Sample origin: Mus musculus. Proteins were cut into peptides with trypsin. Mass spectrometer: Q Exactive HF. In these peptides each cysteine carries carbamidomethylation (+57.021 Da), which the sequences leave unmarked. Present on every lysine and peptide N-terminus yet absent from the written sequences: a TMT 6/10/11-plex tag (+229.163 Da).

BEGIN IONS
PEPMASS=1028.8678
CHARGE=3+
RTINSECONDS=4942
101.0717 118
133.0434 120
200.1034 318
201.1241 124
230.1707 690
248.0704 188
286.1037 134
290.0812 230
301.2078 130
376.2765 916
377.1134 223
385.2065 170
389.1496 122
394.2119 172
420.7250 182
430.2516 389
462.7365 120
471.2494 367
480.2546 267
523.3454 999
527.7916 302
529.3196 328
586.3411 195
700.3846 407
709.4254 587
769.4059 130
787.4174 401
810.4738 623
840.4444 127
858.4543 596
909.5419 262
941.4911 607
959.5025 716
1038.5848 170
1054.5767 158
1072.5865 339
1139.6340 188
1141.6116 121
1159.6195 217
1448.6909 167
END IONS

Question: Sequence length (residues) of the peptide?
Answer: The peptide has 24 residues.

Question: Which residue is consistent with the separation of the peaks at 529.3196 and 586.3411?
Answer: For a gap of 57.0215, the match is glycine (G), with residue mass 57.0215.

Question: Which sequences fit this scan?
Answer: AEVGNSATLSCEVAQAQTEVTWFK (confident)

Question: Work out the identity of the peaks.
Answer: {"immonium Q": 101.07, "immonium C(cam)": 133.04, "internal-AQ": 200.10, "internal-LS": 201.12, "cleaved tag": 230.17, "internal-SC": 248.07, "internal-CE": 290.08, "b1": 301.21, "y1": 376.28, "internal-SCE": 377.11, "internal-CEV": 389.15, "b2": 430.25, "y2": 523.35, "b3": 529.32, "b4": 586.34, "b5": 700.38, "y3": 709.43, "b6": 787.42, "y4": 810.47, "b7-H2O": 840.44, "b7": 858.45, "y5": 909.54, "b8-H2O": 941.49, "b8": 959.50, "y6": 1038.58, "b9-H2O": 1054.58, "b9": 1072.59, "y7": 1139.63, "b10-H2O": 1141.61, "b10": 1159.62, "b12": 1448.69}

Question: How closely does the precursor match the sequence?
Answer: m/z calculated: 1028.8619. Resulting error: +5.7 ppm.

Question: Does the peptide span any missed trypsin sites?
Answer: Zero missed sites.